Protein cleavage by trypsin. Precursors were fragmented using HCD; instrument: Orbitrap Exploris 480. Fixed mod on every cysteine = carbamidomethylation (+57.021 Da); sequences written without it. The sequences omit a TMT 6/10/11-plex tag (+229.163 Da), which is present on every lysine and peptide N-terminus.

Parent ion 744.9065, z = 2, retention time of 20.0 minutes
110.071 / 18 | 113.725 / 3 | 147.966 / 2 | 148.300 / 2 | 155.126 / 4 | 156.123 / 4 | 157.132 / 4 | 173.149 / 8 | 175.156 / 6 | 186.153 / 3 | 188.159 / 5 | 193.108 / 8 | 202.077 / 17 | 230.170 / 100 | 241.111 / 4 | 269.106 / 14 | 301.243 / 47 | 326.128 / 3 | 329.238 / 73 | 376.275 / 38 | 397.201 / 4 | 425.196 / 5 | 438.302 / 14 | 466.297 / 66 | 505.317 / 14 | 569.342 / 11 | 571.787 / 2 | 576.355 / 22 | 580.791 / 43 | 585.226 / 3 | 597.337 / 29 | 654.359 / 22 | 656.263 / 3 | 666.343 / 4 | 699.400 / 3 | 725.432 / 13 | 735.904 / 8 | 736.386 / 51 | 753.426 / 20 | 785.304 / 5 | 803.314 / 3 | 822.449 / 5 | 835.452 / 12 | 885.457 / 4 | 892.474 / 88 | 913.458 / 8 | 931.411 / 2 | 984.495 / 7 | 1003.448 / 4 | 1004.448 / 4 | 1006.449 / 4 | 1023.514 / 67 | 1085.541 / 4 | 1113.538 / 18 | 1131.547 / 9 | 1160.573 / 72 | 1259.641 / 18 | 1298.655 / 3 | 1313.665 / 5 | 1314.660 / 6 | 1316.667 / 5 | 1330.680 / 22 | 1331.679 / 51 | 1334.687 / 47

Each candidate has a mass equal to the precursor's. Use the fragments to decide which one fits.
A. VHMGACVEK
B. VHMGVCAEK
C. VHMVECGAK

B, peptide VHMGVCAEK. b and y ions matched in the spectrum: 13 for A, 17 for B and 10 for C.

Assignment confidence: high
Peak assignments: 376.275 = y1, 505.317 = y2, 576.355 = y3, 736.386 = y4, 835.452 = y5, 892.474 = y6, 1023.514 = y7, 1160.573 = y8, 580.791 = y8(2+), 329.238 = b1, 466.297 = b2, 597.337 = b3, 654.359 = b4, 753.426 = b5, 913.458 = b6, 984.495 = b7, 1113.538 = b8, 571.787 = y8-H2O(2+), 301.243 = a1, 438.302 = a2, 569.342 = a3, 725.432 = a5, 885.457 = a6, 1085.541 = a8, 735.904 = precursor-H2O(2+), 241.111 = internal HM-CO, 269.106 = internal HM, 326.128 = internal HMG, 425.196 = internal HMGV, 110.071 = imm H, 230.170 = whole tag